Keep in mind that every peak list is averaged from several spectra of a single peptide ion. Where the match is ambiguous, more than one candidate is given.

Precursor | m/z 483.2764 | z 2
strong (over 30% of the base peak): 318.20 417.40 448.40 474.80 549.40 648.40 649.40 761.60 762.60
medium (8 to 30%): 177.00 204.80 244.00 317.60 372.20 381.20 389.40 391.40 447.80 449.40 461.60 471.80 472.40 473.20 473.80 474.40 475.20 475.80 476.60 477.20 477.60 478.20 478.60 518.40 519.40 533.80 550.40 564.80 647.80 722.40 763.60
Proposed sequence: GFLVTGFPK
Reliability: 99%
Close rivals: none found
Modified residues: none | Formula: C48H72N10O11 | Theoretical neutral mass: 964.5382 Da | Cleavages seen: 6 of 8 | Residues the ladder does not order: G1-F2, P8-K9
What each peak is: {"y2": 244.00, "y3": 391.40, "y4": 448.40, "y5": 549.40, "y6": 648.40, "y7": 761.60, "b3": 318.20, "b4": 417.40, "b5": 518.40, "b7": 722.40, "precursor-H2O²⁺": 474.40, "y4 13C": 449.40, "y5 13C": 550.40, "y6 13C": 649.40, "y7 13C": 762.60}

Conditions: The sample was sourced from Danio rerio. Fragmentation technique: CID. Fragment tolerance: 0.5 m/z.